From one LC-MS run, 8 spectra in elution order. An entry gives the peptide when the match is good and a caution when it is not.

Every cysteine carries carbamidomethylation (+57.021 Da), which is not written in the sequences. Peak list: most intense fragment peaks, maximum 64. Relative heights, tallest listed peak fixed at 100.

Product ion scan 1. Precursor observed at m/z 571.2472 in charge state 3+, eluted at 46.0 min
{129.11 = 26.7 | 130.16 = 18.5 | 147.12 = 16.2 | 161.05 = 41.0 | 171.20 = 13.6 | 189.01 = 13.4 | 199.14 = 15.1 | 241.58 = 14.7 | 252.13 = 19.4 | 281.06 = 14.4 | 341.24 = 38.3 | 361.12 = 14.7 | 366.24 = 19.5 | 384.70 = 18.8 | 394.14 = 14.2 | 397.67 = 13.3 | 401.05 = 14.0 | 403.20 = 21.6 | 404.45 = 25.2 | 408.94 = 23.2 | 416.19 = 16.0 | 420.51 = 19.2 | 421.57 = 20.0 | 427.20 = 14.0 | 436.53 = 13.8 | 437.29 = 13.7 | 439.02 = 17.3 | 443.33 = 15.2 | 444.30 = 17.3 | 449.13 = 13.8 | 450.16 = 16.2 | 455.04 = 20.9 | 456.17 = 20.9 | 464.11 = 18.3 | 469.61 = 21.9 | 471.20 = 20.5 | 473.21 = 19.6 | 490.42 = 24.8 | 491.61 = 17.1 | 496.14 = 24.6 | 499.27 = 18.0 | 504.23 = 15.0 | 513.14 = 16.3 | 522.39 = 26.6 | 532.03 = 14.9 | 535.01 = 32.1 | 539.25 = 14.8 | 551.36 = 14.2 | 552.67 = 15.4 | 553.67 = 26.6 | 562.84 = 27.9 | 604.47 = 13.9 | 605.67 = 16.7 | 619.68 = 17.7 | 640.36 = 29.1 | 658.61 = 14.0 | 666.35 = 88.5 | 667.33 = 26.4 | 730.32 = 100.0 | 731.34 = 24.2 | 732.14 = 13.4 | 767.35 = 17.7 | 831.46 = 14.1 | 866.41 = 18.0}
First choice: TSQSS[Phospho]PNVTPSHM[Oxidation]SR (favoured, 80%); TSQS[Phospho]SPNVTPSHM[Oxidation]SR (outside chance, 5%)
Labelled peaks under the best match: [(161.05, "a2"), (189.01, "b2"), (416.19, "y7 2+"), (473.21, "b5-H3PO4"), (535.01, "b11-H3PO4 2+"), (730.32, "y6"), (731.34, "y6 M+1"), (831.46, "y7")]

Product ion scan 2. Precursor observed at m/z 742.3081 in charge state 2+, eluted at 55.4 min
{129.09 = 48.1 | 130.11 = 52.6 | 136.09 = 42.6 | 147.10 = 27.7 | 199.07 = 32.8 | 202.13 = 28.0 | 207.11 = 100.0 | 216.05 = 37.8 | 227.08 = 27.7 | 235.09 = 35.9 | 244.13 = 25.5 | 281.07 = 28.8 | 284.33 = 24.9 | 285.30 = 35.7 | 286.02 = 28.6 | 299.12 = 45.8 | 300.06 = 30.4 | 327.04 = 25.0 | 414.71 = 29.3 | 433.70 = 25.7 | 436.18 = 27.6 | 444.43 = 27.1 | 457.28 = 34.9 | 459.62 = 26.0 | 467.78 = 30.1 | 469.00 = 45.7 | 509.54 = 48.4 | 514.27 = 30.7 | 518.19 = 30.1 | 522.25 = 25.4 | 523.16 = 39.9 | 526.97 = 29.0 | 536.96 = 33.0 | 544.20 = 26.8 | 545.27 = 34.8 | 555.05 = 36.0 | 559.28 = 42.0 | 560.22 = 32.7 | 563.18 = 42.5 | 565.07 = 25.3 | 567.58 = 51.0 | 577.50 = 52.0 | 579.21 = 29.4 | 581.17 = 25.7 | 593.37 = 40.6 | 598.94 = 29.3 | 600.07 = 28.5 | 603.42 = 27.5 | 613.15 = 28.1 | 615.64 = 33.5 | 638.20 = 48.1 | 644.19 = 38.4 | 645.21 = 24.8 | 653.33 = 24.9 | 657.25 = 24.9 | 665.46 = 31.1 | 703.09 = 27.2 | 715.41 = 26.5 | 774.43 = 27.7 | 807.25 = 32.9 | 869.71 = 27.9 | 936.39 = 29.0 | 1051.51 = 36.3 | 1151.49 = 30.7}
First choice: SFTNS[Phospho]QTDSTTSK (uncertain, 55%); SFT[Phospho]NSQTDSTTSK (outside chance, 25%); SFTNSQT[Phospho]DSTTSK (outside chance, 20%)
Labelled peaks under the best match: [(129.09, "y1-H2O"), (147.10, "y1"), (207.11, "a2"), (235.09, "b2"), (436.18, "y4"), (523.16, "y5"), (598.94, "b5-H2O"), (638.20, "y6"), (936.39, "y9-H3PO4"), (1151.49, "y11-H3PO4")]

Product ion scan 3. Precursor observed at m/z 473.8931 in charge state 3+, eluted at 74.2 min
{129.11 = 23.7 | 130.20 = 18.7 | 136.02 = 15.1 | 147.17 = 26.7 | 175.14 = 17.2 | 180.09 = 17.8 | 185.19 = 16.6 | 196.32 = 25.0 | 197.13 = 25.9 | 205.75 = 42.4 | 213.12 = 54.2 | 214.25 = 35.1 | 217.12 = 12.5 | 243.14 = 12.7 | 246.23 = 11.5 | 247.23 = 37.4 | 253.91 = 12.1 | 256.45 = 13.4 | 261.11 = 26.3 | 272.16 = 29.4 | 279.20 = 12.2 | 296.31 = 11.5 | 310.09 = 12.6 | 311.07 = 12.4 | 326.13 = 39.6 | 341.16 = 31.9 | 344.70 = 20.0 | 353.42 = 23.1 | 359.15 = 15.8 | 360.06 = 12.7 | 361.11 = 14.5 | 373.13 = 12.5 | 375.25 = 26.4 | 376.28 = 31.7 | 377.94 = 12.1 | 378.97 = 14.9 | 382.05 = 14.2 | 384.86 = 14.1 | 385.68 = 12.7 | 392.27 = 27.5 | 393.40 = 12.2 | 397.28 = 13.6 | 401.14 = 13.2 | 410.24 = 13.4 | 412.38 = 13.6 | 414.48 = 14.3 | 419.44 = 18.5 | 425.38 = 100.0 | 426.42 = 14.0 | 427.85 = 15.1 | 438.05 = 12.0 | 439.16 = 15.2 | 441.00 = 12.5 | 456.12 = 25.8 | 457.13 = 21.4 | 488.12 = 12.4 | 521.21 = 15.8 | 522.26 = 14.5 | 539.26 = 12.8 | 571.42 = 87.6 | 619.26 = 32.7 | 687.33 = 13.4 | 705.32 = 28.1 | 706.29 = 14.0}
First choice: DRS[Phospho]PTPDPDIVK (probable, 90%); DRSPT[Phospho]PDPDIVK (outside chance, 10%)
Mods: phosphorylation on S3
Mass error: +9.3 ppm
Share of listed intensity explained: 28%
Bonds covered: 6 of 11
Labelled peaks under the best match: [(147.17, "y1"), (246.23, "y2"), (272.16, "b2"), (341.16, "b3-H3PO4 or y3-H2O"), (376.28, "b7-H3PO4 2+"), (392.27, "y7 2+"), (425.38, "b7 2+"), (439.16, "b3"), (571.42, "y5"), (619.26, "b5-H2O")]

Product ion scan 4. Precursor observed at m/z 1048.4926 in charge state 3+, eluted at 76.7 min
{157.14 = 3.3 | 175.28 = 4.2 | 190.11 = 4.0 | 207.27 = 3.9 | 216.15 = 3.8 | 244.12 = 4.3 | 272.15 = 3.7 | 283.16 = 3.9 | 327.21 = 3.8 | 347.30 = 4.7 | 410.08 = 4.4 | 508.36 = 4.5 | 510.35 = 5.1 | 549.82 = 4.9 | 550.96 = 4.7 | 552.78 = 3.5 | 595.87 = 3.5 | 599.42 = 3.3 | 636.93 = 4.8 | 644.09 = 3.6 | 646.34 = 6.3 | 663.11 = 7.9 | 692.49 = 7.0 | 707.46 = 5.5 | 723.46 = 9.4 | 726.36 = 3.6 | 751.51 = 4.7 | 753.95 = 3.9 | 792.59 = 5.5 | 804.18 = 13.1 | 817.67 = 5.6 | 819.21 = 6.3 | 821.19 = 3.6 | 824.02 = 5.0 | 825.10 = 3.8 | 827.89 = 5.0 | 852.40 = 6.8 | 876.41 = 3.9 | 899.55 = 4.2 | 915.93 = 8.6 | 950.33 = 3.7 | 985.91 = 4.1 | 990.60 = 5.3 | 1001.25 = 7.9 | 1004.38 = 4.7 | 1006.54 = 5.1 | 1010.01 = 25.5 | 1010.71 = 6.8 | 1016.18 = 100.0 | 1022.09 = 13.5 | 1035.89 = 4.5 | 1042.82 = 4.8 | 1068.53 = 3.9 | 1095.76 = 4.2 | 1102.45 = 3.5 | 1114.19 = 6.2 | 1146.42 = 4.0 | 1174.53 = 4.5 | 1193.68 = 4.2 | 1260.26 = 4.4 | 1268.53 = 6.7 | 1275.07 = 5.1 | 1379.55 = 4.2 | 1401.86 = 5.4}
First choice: RSPS[Phospho]TPIMPSQNSNNSSSTSAIRPNNYR (outside chance, 25%); RSPST[Phospho]PIMPSQNSNNSSSTSAIRPNNYR (outside chance, 25%); RS[Phospho]PSTPIMPSQNSNNSSSTSAIRPNNYR (outside chance, 25%)
Labelled peaks under the best match: [(244.12, "b2"), (663.11, "y5"), (723.46, "b13-H2O 2+"), (852.40, "b8-H3PO4"), (950.33, "b8"), (1016.18, "precursor-H3PO4 3+"), (1022.09, "b20-H3PO4 2+"), (1114.19, "b22-H3PO4 2+")]

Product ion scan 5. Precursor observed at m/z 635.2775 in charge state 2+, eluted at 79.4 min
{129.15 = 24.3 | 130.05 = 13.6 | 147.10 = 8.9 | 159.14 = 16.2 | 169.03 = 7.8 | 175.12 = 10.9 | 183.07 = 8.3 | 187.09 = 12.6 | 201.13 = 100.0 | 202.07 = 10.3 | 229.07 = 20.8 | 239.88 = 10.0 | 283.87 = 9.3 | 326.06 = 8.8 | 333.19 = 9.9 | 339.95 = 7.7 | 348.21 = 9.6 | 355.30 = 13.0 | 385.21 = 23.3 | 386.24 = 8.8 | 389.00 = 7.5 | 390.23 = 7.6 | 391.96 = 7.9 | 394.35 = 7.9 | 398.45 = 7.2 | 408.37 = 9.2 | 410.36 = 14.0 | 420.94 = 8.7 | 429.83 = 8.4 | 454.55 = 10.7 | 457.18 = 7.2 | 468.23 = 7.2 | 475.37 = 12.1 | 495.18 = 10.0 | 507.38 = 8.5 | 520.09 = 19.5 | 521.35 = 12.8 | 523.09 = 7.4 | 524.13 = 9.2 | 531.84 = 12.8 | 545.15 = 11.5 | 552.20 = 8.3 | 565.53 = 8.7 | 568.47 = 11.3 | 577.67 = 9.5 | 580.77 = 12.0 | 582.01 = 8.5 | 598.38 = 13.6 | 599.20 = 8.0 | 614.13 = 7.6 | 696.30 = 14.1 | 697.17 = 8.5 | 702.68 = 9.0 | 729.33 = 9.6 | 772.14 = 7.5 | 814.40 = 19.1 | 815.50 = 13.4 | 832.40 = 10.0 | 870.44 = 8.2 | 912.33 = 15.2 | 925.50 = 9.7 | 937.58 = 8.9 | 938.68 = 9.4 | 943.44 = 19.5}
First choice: DLESEGSS[Phospho]PIR (secure, 98%)
Mods: phosphorylation on S8
Mass error: +9.3 ppm
Share of listed intensity explained: 36%
Bonds covered: 7 of 10
Labelled peaks: [(175.12, "y1"), (201.13, "a2"), (229.07, "b2"), (385.21, "y3"), (457.18, "y8 2+"), (521.35, "y9 2+"), (552.20, "y4"), (577.67, "y10 2+"), (598.38, "y6-H3PO4"), (696.30, "y6"), (697.17, "y6 M+1"), (814.40, "y8-H3PO4"), (912.33, "y8"), (943.44, "y9-H3PO4")]

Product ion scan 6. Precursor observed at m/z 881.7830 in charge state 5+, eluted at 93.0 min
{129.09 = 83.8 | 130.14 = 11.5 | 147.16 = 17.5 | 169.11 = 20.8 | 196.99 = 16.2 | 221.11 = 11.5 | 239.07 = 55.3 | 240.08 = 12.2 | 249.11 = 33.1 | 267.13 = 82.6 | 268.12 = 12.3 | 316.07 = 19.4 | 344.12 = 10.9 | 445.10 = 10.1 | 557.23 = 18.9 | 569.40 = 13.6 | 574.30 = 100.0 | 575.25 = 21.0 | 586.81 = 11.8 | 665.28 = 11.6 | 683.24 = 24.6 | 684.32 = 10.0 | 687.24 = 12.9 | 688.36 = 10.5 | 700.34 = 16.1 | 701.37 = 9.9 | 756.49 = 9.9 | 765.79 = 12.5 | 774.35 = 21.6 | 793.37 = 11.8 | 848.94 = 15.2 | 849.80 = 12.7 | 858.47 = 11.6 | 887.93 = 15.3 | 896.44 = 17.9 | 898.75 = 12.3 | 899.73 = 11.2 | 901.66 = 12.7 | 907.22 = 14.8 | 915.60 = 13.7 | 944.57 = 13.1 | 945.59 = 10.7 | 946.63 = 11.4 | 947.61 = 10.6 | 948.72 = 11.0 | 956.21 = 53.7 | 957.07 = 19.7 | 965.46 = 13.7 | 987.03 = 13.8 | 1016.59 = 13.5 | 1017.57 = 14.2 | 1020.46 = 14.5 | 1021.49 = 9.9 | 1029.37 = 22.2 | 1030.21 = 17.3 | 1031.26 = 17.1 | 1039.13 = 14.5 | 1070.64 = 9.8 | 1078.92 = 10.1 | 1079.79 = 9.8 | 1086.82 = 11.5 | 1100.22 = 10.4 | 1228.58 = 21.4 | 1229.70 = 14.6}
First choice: HEPYS[Phospho]QRFGS[Phospho]DTDDDDIDLKPVEGGKDPDNQSLPNSEK (outside chance, 25%); HEPYS[Phospho]QRFGSDT[Phospho]DDDDIDLKPVEGGKDPDNQSLPNSEK (outside chance, 15%); HEPYSQRFGS[Phospho]DT[Phospho]DDDDIDLKPVEGGKDPDNQSLPNSEK (outside chance, 15%); HEPY[Phospho]SQRFGS[Phospho]DTDDDDIDLKPVEGGKDPDNQSLPNSEK (outside chance, 15%)
Labelled peaks under the best match: [(129.09, "y1-H2O"), (147.16, "y1"), (239.07, "a2"), (249.11, "b2-H2O"), (267.13, "b2"), (557.23, "y5-NH3"), (574.30, "y5"), (575.25, "y5 M+1"), (687.24, "y6"), (774.35, "y7"), (793.37, "y15 2+"), (956.21, "y18 2+ or b15 2+"), (1016.59, "y9"), (1228.58, "y11"), (1229.70, "y11 M+1")]

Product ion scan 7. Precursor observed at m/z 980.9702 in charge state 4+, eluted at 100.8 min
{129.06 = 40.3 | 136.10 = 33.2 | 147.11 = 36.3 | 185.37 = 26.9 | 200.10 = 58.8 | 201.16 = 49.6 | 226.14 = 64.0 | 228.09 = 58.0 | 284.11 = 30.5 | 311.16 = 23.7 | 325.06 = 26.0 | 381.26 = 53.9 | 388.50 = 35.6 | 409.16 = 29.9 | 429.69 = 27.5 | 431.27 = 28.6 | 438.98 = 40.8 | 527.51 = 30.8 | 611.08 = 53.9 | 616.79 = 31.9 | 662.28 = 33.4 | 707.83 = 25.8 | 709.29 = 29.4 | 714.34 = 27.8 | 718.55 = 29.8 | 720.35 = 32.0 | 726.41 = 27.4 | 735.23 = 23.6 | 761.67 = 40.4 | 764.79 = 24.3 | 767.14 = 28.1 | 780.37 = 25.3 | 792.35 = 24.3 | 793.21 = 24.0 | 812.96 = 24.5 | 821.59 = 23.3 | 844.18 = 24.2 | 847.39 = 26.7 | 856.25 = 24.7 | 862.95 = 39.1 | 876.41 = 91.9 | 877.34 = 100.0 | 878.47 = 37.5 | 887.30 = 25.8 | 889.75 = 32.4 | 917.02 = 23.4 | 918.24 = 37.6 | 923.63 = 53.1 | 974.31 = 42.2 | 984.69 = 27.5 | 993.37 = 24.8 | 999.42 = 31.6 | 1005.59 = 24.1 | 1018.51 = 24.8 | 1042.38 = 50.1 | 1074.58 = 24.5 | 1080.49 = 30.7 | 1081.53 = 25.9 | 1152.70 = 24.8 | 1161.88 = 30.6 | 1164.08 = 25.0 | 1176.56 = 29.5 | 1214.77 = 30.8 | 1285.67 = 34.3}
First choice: NIYTNINNPS[Phospho]PS[Phospho]PPPSSKQPPSASAPQLPPATEPHK (outside chance, 20%); NIYTNINNPS[Phospho]PSPPPSS[Phospho]KQPPSASAPQLPPATEPHK (outside chance, 10%); NIYTNINNPSPS[Phospho]PPPSS[Phospho]KQPPSASAPQLPPATEPHK (outside chance, 10%); NIYTNINNPS[Phospho]PSPPPS[Phospho]SKQPPSASAPQLPPATEPHK (outside chance, 5%)
Labelled peaks under the best match: [(129.06, "y1-H2O"), (136.10, "immonium Y"), (147.11, "y1"), (200.10, "a2"), (228.09, "b2"), (284.11, "y2"), (381.26, "y3"), (862.95, "y17 2+"), (876.41, "y8"), (1214.77, "y11"), (1285.67, "y12")]

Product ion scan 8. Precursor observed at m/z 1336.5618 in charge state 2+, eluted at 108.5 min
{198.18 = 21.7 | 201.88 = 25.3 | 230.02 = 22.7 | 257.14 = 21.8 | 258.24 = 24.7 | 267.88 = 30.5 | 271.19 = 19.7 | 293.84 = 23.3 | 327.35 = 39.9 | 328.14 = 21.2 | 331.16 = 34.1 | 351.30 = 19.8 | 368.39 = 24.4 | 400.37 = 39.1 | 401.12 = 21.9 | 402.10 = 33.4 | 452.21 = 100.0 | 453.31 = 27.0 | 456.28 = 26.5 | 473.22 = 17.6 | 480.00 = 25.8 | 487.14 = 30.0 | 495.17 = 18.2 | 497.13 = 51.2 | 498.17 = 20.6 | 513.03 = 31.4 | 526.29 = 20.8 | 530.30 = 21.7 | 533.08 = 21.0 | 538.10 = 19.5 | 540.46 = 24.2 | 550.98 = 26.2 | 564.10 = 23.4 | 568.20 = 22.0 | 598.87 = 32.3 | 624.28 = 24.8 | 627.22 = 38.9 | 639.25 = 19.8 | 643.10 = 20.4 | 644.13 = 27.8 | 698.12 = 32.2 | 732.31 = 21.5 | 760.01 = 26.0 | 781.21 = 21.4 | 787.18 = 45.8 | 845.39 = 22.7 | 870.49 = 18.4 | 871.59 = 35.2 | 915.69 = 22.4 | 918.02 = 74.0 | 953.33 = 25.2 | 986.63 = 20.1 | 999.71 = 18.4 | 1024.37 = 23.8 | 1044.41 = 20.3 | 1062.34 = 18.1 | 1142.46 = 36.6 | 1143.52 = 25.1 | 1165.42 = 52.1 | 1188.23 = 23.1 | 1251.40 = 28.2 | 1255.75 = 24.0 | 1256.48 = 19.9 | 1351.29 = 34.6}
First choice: VEEDGNVADEDDEIGVAQMASS[Phospho]PSK (probable, 85%)
Mods: phosphorylation on S22
Mass error: +9.2 ppm
Share of listed intensity explained: 20%
Bonds covered: 7 of 24
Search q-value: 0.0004
Labelled peaks: [(331.16, "y3"), (473.22, "b4"), (487.14, "y5-H3PO4"), (530.30, "b5"), (568.20, "y5-NH3"), (627.22, "b6-NH3"), (639.25, "y6-NH3"), (644.13, "b6"), (787.18, "y7"), (1044.41, "y11-H3PO4"), (1142.46, "y11"), (1143.52, "y11 M+1"), (1255.75, "y12")]

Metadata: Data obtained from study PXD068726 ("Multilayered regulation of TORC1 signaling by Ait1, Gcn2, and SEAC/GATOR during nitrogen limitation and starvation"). The sample material stems from Saccharomyces cerevisiae. The peptides come from proteins digested with trypsin. These spectra were measured on Orbitrap Fusion Lumos. Fragment tolerance: 0.5 m/z.